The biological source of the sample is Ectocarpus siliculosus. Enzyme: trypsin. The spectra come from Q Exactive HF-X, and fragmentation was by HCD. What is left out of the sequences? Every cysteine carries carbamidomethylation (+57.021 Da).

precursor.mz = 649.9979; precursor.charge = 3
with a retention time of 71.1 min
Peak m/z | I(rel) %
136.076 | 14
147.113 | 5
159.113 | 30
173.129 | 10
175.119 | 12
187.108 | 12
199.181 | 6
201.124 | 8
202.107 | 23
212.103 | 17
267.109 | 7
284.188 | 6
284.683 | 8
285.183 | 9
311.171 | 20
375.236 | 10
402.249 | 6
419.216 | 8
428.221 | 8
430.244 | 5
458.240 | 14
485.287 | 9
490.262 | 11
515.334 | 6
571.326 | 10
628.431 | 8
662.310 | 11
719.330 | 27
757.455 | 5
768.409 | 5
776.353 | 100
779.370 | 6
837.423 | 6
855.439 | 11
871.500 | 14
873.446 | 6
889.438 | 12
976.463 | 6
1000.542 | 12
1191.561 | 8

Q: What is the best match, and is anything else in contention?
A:
  SVPNVFIGGTSIGGGDDTVR [99%]

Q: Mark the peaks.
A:
ion	m/z
a2	159.113
internal SI-CO	173.129
y1	175.119
b2	187.108
internal SI	201.124
internal PN	212.103
internal VPN	311.171
y3	375.236
internal PNVF	458.240
y4	490.262
internal PNVFI	571.326
y6	662.310
y7	719.330
y8	776.353
y9	889.438
y10	976.463
y13	1191.561
Likely also present: VSLENELINLR, charge 2, m/z 650.37; its peaks: y3 402.249, y4 515.334, y6 757.455, y7 871.500, y8 1000.542